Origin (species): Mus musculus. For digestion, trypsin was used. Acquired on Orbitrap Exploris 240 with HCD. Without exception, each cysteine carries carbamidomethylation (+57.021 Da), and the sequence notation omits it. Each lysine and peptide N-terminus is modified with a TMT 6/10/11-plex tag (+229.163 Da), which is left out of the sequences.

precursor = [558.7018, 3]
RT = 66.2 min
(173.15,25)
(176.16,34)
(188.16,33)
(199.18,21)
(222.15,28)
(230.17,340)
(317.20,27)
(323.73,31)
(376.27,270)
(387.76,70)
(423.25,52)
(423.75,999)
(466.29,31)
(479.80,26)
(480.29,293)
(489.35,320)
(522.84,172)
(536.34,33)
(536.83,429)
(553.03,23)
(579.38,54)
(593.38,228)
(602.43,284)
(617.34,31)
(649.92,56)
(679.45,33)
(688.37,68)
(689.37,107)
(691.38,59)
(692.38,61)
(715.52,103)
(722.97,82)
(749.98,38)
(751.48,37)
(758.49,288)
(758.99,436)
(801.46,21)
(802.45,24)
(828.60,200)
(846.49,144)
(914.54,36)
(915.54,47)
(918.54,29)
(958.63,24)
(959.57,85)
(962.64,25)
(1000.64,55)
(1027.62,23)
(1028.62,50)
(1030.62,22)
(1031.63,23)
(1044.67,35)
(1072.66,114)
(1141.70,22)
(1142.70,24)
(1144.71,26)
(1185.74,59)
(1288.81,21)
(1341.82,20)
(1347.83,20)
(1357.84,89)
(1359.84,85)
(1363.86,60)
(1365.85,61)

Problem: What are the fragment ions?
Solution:
- tag ion, 230.17
- b1, 317.20
- y1, 376.27
- b4^2+, 423.75
- b5^2+, 480.29
- y2, 489.35
- b6^2+, 536.83
- p-17^3+, 553.03
- b7^2+, 593.38
- y3, 602.43
- b8^2+, 649.92
- y8^2+, 679.45
- y4, 715.52
- y5, 828.60
- b4, 846.49
- b5, 959.57
- y7, 1000.64
- a6, 1044.67
- b6, 1072.66
- b7, 1185.74

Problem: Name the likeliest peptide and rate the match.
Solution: SKGDLLLLK (confidence 99%)

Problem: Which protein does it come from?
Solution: General transcription factor 3C polypeptide 2 (Gtf3c2, Q8BL74), residues 145 to 153; number of other genes with the same peptide: 1.

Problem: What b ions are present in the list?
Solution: b1, b4, b5, b6, b7 and b8.